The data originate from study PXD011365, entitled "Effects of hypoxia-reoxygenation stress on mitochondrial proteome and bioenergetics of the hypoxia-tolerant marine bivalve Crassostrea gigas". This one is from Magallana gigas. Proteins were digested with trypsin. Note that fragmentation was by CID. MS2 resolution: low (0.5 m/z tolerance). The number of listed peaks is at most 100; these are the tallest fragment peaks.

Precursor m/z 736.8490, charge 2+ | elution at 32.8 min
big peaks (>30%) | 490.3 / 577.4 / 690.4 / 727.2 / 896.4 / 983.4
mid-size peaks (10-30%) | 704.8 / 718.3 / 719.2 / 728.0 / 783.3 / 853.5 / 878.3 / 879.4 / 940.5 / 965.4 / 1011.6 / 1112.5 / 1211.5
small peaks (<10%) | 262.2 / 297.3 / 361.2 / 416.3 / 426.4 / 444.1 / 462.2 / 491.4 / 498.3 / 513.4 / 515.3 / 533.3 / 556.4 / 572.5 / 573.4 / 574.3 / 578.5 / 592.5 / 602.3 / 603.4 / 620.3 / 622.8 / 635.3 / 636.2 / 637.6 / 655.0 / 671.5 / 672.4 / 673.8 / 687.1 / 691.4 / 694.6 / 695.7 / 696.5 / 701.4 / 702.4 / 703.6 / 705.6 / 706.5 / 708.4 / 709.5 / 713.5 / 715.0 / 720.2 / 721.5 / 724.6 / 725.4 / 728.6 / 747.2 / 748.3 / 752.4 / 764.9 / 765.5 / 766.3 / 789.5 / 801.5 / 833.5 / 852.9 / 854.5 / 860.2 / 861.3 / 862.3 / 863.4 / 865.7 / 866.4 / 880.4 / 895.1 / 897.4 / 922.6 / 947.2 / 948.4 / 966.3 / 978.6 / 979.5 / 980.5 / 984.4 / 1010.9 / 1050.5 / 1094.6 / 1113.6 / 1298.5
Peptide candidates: {"NM(+15.99)VTASYISPAM(+15.99)R": "high, 99%"}
Modifications: oxidation on M2 and oxidation on M12; Chemical formula: C61H101N17O21S2; Calculated monoisotopic mass: 1471.6799 Da; Cleavages seen: 9 of 12
Ion assignments: 262.2: b_2 | 361.2: b_3 | 462.2: b_4 | 490.3: y_4 | 491.4: y_4 iso1 | 515.3: b_5-H2O | 533.3: b_5 | 577.4: y_5 | 578.5: y_5 iso1 | 602.3: b_6-H2O | 620.3: b_6 | 672.4: y_6-H2O | 690.4: y_6 | 691.4: y_6 iso1 | 765.5: b_7-H2O | 783.3: b_7 | 853.5: y_7 | 854.5: y_7 iso1 | 878.3: b_8-H2O | 896.4: b_8 | 897.4: b_8 iso1 | 940.5: y_8 | 965.4: b_9-H2O | 983.4: b_9 | 984.4: b_9 iso1 | 1011.6: y_9 | 1094.6: y_10-H2O | 1112.5: y_10 | 1113.6: y_10 iso1 | 1211.5: y_11 | 1298.5: b_12